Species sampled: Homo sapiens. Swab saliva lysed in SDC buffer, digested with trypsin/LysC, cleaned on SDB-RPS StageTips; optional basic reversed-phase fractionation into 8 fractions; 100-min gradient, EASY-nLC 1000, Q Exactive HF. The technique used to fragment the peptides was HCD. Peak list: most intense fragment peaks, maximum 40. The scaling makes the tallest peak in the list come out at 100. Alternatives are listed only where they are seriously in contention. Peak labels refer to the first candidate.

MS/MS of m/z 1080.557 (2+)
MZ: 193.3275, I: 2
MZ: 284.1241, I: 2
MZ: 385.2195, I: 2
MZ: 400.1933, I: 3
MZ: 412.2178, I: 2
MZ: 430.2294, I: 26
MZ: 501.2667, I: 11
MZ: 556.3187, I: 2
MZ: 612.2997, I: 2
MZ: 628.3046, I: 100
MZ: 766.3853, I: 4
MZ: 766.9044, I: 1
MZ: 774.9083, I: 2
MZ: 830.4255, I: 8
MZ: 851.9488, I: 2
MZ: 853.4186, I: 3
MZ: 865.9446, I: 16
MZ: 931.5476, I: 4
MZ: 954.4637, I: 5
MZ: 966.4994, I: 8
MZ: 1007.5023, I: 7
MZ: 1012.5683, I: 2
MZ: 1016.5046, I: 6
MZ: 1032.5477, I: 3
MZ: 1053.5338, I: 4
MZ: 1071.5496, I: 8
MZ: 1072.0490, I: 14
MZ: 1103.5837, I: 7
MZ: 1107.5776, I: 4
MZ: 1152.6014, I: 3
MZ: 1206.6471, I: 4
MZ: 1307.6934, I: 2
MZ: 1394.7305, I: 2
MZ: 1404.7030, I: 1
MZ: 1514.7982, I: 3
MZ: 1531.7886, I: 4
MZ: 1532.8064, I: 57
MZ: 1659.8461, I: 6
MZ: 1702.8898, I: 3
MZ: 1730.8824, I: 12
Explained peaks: y4 = 430.2294, y5 = 501.2667, y7 = 766.3853, y8 = 853.4186, y9 = 954.4637, y10 = 1053.5338, y11 = 1152.6014, y15 = 1532.8064, y15^2 = 766.9044, y18^2 = 966.4994, b3 = 385.2195, b5 = 628.3046, b10 = 1107.5776, b11 = 1206.6471, b12 = 1307.6934, b13 = 1394.7305, b14 = 1531.7886, b15 = 1659.8461, b15^2 = 830.4255, b16 = 1730.8824, b16^2 = 865.9446, b19^2 = 1007.5023, y4-18 = 412.2178, y6-17 = 612.2997, y15-18 = 1514.7982, a16 = 1702.8898, prec-18^2 = 1071.5496, prec-17^2 = 1072.0490, int. PGE = 284.1241, int. DRQ = 400.1933
Putative IDs:
#1 LDRQDPPSVVVTSHQAPGEK (confidence 99%)
Formula: C92H150N28O32; Bond coverage: 12 of 19; Protein: Zinc-alpha-2-glycoprotein (AZGP1, P25311); Location: 201-220; Measured neutral mass: 2159.099 Da; Order taken from the database: L1-D2, Q4-D5, P6-V9, P17-E19